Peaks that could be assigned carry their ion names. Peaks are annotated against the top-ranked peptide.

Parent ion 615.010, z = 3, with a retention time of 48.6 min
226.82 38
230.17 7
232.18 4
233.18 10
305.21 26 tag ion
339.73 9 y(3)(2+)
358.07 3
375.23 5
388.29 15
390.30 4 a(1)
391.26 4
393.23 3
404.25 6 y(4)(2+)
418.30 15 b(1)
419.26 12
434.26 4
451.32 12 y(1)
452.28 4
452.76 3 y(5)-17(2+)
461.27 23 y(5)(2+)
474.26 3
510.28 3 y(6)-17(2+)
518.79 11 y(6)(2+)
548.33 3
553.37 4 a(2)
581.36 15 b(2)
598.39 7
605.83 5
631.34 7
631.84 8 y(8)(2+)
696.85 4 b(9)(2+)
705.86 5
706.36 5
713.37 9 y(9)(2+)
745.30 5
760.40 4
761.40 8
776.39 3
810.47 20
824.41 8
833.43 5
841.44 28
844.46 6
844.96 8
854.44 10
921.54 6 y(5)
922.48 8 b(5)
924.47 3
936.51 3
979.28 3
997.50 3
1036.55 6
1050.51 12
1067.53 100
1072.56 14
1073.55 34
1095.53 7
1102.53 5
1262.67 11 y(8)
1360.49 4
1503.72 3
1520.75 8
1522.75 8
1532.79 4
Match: (tmtpro)-LYPEN(deam)NEARK(tmtpro)
Reliability: very high, 99%
Molecular formula: C69[13C]14H133N17[15N]4O25
Theoretical neutral mass: 1842.0133 Da
Share of listed intensity explained: 28%
Bond coverage: 7 of 9
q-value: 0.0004
Neutral mass: 1842.008 Da
Residues the ladder does not order: P3-E4, A8-R9

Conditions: The protein sample was treated with trypsin for digestion. These spectra were measured on Orbitrap Fusion Lumos.